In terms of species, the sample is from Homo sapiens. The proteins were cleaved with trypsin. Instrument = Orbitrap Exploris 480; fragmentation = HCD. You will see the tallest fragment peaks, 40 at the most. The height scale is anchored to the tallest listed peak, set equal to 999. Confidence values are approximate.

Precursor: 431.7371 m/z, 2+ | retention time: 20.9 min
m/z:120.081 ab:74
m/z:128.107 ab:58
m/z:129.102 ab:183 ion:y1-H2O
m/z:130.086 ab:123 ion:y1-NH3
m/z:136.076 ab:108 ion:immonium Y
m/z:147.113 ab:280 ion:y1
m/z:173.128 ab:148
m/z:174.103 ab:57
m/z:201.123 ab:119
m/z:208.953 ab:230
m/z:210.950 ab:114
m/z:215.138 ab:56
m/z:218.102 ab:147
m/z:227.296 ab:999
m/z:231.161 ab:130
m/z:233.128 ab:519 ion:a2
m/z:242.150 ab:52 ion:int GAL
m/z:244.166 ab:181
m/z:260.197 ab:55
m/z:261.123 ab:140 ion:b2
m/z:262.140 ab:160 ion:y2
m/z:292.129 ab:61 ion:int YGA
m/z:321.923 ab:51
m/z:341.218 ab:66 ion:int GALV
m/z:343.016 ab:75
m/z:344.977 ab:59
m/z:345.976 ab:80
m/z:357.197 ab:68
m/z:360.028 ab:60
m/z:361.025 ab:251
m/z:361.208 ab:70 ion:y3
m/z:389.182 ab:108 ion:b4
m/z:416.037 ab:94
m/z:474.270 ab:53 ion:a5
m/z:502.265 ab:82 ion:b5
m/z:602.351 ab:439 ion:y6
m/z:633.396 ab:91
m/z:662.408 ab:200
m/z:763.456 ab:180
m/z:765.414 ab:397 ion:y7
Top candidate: PYGALVDK 0.99
Monoisotopic mass: 861.4596 Da | Precursor mass error: +0.0 ppm | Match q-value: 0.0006 | Protein match: Collagen alpha-1(VI) chain (COL6A1, P12109) | Location: 54-61 | Taxon: Homo sapiens | Order taken from the database: G3-A4